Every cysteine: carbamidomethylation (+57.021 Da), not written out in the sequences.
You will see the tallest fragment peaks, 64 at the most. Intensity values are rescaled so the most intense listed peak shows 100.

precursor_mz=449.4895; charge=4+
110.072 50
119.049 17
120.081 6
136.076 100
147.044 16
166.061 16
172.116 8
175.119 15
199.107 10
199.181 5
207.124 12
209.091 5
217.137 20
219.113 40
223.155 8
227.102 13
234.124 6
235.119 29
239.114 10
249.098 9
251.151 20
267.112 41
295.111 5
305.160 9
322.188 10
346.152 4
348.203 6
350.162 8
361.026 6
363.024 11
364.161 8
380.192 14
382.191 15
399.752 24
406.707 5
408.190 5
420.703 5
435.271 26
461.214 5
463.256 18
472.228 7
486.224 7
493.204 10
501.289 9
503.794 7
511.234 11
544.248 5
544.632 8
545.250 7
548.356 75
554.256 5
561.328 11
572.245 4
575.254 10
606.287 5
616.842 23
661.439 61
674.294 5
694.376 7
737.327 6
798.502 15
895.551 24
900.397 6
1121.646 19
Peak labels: {"175.119": "y1 +R", "322.188": "y2 +F", "435.271": "y3 +L", "548.356": "y4 +L", "661.439": "y5 +I", "798.502": "y6 +H", "399.752": "y6^2+", "895.551": "y7 +P", "1121.646": "y9 +PE", "561.328": "y9^2+", "694.376": "y11^2+ +HE", "463.256": "y11^3+", "544.632": "y13^3+ +MI", "295.111": "b2 +YM", "408.190": "b3 +I", "545.250": "b4 +H", "674.294": "b5 +E", "900.397": "b7 +PE", "305.160": "y2-NH3", "503.794": "y8-H2O^2+", "616.842": "y10-H2O^2+", "267.112": "a2", "199.107": "int EP-CO", "207.124": "int PH-CO", "209.091": "int EP-H2O", "223.155": "int IH-CO", "227.102": "int EP", "235.119": "int PH", "251.151": "int IH", "346.152": "int HEP-H2O", "348.203": "int PHI", "364.161": "int HEP", "380.192": "int IHE", "382.191": "int MIH", "461.214": "int PEPH", "493.204": "int HEPE", "511.234": "int MIHE", "110.072": "imm(H)", "120.081": "imm(F)", "136.076": "imm(Y)"}
Candidate peptides:
- YMIHEPEPHILLFR (high)
PTMs: none
Chemical formula: C85H127N21O20S
Precursor mass error: +0.1 ppm
Explained intensity: 76%
Bond coverage: 12 of 13
Residues the ladder does not order: P6-E7

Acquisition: In terms of species, the sample is from Homo sapiens. These are HCD spectra.